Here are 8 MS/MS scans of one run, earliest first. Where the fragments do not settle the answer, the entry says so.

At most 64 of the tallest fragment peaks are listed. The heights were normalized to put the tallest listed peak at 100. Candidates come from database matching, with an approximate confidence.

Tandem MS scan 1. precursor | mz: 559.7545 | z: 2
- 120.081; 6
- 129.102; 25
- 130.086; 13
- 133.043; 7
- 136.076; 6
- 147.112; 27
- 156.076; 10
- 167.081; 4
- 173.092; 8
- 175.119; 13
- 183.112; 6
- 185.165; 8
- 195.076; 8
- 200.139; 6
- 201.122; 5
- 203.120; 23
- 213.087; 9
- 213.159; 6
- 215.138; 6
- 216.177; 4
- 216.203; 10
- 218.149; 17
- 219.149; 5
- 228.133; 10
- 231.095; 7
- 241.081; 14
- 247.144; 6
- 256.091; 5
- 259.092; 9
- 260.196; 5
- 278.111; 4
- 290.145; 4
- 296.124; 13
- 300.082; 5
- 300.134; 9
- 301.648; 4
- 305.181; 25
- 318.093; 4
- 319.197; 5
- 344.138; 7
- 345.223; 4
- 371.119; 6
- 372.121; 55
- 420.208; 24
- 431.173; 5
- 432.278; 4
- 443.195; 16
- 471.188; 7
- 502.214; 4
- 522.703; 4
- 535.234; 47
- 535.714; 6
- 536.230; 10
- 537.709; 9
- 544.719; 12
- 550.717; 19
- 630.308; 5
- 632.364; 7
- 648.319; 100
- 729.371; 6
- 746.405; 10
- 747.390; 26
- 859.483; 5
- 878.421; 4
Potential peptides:
1) EE[-18.0106]MVLDDSAK (weak)
2) E[-18.0106]EMVLDDSAK (weak)
Positional isomers that this scan does not fully resolve.
From protein: Sarcoplasmic/endoplasmic reticulum calcium ATPase 1 (Atp2a1, Q8R429); Species: Mus musculus
Peak labels (first sequence): [(129.102, "y1-H2O"), (130.086, "y1-NH3"), (147.112, "y1"), (185.165, "VL-CO internal"), (200.139, "y2-H2O"), (201.122, "y2-NH3"), (213.087, "a2"), (213.159, "VL internal"), (218.149, "y2"), (241.081, "b2"), (300.082, "DDS-H2O internal"), (305.181, "y3"), (318.093, "DDS internal"), (372.121, "b3"), (420.208, "y4"), (431.173, "LDDS internal"), (443.195, "a4"), (471.188, "b4"), (535.234, "y5"), (630.308, "y6-H2O"), (648.319, "y6"), (729.371, "y7-H2O"), (747.390, "y7"), (878.421, "y8")]

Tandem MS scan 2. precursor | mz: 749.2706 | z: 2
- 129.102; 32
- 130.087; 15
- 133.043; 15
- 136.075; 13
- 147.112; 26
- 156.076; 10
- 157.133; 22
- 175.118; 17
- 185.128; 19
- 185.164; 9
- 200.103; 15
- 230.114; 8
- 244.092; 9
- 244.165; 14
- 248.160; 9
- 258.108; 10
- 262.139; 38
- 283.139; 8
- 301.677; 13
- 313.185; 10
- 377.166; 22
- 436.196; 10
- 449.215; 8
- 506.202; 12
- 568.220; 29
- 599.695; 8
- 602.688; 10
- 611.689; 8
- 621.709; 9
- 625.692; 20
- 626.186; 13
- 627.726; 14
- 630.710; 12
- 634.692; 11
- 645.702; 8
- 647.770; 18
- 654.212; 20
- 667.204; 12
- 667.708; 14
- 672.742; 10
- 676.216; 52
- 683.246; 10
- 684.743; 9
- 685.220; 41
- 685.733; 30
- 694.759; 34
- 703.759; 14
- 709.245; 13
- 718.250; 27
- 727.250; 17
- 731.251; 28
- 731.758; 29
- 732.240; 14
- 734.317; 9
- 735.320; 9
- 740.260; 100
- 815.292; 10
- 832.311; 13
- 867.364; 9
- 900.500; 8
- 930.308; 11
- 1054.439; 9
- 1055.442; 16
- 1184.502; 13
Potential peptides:
1) ENYGELADC[+57.0215]C[+57.0215]TK + a calcium ion in place of two protons (+37.947 Da) (site open) (strong)
From protein: Albumin (Alb, P07724); Species: Mus musculus
Peak labels: [(129.102, "y1-H2O"), (130.087, "y1-NH3"), (133.043, "Imm-C(cam)"), (136.075, "Imm-Y"), (147.112, "y1"), (244.092, "b2"), (248.160, "y2"), (568.220, "y4"), (627.726, "y10++"), (683.246, "y5"), (684.743, "y11++"), (740.260, "prec-H2O++"), (815.292, "b7"), (867.364, "y7"), (930.308, "b8")]

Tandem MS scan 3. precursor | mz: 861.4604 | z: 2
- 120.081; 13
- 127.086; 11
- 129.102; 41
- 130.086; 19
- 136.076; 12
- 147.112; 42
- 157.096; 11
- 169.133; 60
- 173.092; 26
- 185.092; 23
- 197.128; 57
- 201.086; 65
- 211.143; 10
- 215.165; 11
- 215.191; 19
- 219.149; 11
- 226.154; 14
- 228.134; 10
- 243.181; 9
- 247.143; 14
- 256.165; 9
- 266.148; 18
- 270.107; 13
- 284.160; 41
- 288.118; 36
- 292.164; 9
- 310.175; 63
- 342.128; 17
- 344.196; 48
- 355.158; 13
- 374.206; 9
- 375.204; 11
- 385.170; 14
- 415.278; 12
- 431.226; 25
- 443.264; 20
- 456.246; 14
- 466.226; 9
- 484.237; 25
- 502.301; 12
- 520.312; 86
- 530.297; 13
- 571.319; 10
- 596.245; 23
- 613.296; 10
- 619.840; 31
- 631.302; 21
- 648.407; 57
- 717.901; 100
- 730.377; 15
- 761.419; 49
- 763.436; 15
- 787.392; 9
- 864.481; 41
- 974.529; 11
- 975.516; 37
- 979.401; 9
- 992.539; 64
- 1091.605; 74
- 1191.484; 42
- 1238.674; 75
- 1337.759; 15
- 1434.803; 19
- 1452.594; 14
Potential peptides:
1) AESPVFVQTDKPIYK (very strong)
Molecular formula: C80H124N18O24; Matched intensity: 87%
Peak labels: [(120.081, "Imm-F"), (129.102, "y1-H2O"), (130.086, "y1-NH3"), (136.076, "Imm-Y"), (147.112, "y1"), (157.096, "SP-CO internal"), (169.133, "PV-CO internal"), (173.092, "a2"), (185.092, "SP internal"), (197.128, "PV internal"), (201.086, "b2"), (211.143, "PI internal"), (219.149, "VF-CO internal"), (226.154, "KP internal"), (228.134, "VQ internal"), (247.143, "VF internal"), (266.148, "SPV-H2O internal"), (270.107, "b3-H2O"), (284.160, "SPV internal"), (288.118, "b3"), (292.164, "y2-H2O"), (310.175, "y2"), (344.196, "PVF internal"), (374.206, "PIY internal"), (375.204, "FVQ internal"), (385.170, "b4"), (431.226, "SPVF internal"), (443.264, "PVFV internal"), (456.246, "a5"), (466.226, "b5-H2O"), (484.237, "b5"), (502.301, "y4-H2O"), (520.312, "y4"), (571.319, "PVFVQ internal"), (613.296, "b6-H2O"), (619.840, "y10++"), (631.302, "b6"), (648.407, "y5"), (717.901, "y12++"), (730.377, "b7"), (761.419, "y13++"), (763.436, "y6"), (864.481, "y7"), (974.529, "y8-H2O"), (975.516, "y8-NH3"), (992.539, "y8"), (1091.605, "y9"), (1238.674, "y10"), (1434.803, "y12")]

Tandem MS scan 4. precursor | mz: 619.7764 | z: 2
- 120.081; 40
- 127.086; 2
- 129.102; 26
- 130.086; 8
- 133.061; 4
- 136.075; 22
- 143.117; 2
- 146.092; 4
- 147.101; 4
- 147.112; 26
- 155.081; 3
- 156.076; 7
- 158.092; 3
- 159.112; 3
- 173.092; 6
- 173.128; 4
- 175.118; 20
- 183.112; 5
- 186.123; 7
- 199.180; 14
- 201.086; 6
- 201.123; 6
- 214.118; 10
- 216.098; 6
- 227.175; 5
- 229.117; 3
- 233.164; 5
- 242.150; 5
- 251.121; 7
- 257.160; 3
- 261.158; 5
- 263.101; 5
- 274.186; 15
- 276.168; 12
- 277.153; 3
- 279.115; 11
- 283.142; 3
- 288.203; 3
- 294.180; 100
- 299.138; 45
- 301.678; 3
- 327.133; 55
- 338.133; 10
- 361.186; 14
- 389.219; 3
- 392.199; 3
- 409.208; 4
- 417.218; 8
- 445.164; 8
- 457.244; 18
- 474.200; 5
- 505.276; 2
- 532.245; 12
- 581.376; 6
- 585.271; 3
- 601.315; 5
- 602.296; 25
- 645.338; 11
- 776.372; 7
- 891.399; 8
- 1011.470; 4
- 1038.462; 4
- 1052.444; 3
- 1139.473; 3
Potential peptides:
1) VSDEEMMELR (weak)
Peak labels: [(158.092, "y1-NH3"), (159.112, "a2"), (175.118, "y1"), (288.203, "y2"), (1052.444, "y8"), (1139.473, "y9")]

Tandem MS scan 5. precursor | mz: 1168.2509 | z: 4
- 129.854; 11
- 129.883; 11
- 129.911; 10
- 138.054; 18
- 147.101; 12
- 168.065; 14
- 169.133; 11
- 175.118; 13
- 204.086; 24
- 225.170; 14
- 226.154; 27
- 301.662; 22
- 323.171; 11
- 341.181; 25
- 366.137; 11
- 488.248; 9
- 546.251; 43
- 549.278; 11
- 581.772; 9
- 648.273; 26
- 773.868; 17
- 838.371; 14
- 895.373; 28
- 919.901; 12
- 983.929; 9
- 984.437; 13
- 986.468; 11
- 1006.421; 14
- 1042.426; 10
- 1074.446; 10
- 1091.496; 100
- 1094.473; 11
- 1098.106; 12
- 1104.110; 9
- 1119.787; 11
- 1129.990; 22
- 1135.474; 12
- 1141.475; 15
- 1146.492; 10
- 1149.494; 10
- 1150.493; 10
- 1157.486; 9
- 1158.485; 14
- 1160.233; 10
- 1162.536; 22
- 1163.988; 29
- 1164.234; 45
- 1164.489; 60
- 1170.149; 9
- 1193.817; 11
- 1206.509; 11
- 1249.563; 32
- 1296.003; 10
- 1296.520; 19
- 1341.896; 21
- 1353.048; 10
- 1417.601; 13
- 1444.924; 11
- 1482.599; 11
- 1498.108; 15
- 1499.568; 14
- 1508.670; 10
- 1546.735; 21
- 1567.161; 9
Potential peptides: unassigned

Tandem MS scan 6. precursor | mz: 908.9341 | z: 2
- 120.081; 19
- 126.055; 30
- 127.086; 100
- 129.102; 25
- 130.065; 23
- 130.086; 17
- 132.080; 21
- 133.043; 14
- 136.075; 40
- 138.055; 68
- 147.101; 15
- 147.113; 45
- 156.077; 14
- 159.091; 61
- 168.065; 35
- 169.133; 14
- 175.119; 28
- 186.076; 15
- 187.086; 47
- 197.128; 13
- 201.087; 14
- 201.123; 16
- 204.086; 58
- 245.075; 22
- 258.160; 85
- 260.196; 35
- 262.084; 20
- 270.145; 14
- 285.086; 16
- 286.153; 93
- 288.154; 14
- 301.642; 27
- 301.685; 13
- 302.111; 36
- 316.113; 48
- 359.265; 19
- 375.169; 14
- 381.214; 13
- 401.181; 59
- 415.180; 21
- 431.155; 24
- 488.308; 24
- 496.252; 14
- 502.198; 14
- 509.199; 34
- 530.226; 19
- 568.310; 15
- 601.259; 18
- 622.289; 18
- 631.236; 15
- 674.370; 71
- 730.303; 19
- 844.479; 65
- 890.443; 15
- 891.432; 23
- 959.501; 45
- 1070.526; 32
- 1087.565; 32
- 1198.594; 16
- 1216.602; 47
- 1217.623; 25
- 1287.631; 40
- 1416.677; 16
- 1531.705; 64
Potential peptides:
1) VWDEAEQDGIGEEVLK (very strong)
Molecular formula: C79H121N19O30; Matched intensity: 56%; From protein: 26S proteasome regulatory subunit 6A (Psmc3, O88685); Species: Mus musculus; Cleavage: one end was not made by the enzyme
Peak labels: [(129.102, "y1-H2O"), (130.086, "y1-NH3"), (147.113, "y1"), (159.091, "Imm-W"), (201.087, "EA internal"), (245.075, "DE internal"), (258.160, "a2"), (260.196, "y2"), (286.153, "b2"), (302.111, "WD internal"), (316.113, "DEA internal"), (359.265, "y3"), (401.181, "b3"), (415.180, "GEEV internal"), (431.155, "WDE internal"), (488.308, "y4"), (530.226, "b4"), (601.259, "b5"), (674.370, "y6"), (730.303, "b6"), (844.479, "y8"), (959.501, "y9"), (1070.526, "y10-NH3"), (1087.565, "y10"), (1198.594, "y11-H2O"), (1216.602, "y11"), (1287.631, "y12"), (1416.677, "y13"), (1531.705, "y14")]

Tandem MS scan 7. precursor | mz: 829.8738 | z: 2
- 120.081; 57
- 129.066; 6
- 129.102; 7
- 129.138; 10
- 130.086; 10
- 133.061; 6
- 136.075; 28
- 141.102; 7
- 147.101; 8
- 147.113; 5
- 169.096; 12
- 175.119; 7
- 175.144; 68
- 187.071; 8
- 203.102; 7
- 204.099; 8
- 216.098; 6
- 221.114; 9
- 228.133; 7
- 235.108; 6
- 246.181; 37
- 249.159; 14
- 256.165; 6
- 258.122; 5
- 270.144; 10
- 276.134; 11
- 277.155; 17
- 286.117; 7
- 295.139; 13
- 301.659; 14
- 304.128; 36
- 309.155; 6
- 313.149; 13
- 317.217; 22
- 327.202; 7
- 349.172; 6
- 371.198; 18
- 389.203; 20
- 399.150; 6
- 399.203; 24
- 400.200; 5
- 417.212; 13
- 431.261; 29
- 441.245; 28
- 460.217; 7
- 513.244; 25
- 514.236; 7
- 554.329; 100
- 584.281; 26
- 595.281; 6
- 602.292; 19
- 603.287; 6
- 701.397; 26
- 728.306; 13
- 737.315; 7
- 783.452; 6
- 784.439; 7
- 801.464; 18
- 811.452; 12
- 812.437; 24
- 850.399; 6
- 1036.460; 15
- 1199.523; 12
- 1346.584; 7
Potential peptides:
1) PSQFYGELC[+57.0215]DLSDK (strong)
Molecular formula: C72H107N17O26S; Matched intensity: 19%; From protein: Complement component C8 beta chain (C8b, Q8BH35); Species: Mus musculus
Peak labels: [(120.081, "Imm-F"), (129.102, "y1-H2O"), (130.086, "y1-NH3"), (136.075, "Imm-Y"), (147.113, "y1"), (295.139, "b3-H2O"), (313.149, "b3"), (349.172, "y3"), (460.217, "b4"), (737.315, "y6"), (850.399, "y7"), (1036.460, "y9"), (1199.523, "y10"), (1346.584, "y11")]

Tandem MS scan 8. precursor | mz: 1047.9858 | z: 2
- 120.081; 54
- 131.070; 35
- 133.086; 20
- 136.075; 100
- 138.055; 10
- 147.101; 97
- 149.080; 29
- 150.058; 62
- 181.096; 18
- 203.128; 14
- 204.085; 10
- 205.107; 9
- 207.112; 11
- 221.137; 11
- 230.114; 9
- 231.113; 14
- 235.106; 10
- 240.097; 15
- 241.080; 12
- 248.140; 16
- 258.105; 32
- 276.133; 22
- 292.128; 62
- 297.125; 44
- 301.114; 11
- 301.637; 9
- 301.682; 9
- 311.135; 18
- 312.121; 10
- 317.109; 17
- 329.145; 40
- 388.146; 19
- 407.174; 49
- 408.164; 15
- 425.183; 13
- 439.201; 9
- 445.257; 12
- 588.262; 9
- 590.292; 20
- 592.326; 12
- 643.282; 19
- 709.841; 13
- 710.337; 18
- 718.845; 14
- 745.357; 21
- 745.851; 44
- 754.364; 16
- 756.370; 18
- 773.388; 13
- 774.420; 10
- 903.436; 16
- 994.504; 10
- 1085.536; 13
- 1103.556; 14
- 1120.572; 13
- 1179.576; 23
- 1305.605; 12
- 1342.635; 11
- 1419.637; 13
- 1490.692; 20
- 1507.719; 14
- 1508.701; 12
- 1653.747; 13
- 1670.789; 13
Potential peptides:
1) QEAPPHIFSISDNAYQFM (very strong)
Molecular formula: C95H135N23O29S; Matched intensity: 71%; Cleavage: one end was not made by the enzyme
Peak labels: [(120.081, "Imm-F"), (136.075, "Imm-Y"), (150.058, "y1"), (207.112, "FS-CO internal"), (230.114, "a2"), (235.106, "FS internal"), (240.097, "b2-H2O"), (241.080, "b2-NH3"), (248.140, "QF-CO internal"), (258.105, "b2"), (276.133, "QF internal"), (292.128, "YQ internal"), (297.125, "y2"), (301.114, "DNA internal"), (311.135, "b3-H2O"), (312.121, "b3-NH3"), (317.109, "SDN internal"), (329.145, "b3"), (388.146, "SDNA internal"), (407.174, "y3-H2O"), (408.164, "y3-NH3"), (425.183, "y3"), (445.257, "PPHI internal"), (592.326, "PPHIF internal"), (643.282, "b6-NH3"), (709.841, "b13-H2O++"), (710.337, "b13-NH3++"), (718.845, "b13++"), (745.357, "b14-H2O++"), (745.851, "b14-NH3++"), (754.364, "b14++"), (756.370, "b7-NH3"), (773.388, "b7"), (903.436, "b8-NH3"), (1103.556, "b10-NH3"), (1120.572, "b10"), (1305.605, "b12-NH3"), (1419.637, "b13-NH3"), (1490.692, "b14-NH3"), (1507.719, "b14"), (1653.747, "b15-NH3"), (1670.789, "b15")]

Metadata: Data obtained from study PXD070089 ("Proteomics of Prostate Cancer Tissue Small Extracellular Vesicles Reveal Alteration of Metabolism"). Sample organism: Mus musculus. The study compares the proteome of small extracellular vesicles isolated from orthotopic prostate tumours in nude mice with those from normal prostate tissue, to find metabolic changes linked to prostate cancer. Tumours came from implanted luciferase-labelled prostate cancer cells, and tissues were harvested after four weeks. The digesting enzyme was trypsin. Recorded with HCD fragmentation (instrument: Q Exactive HF).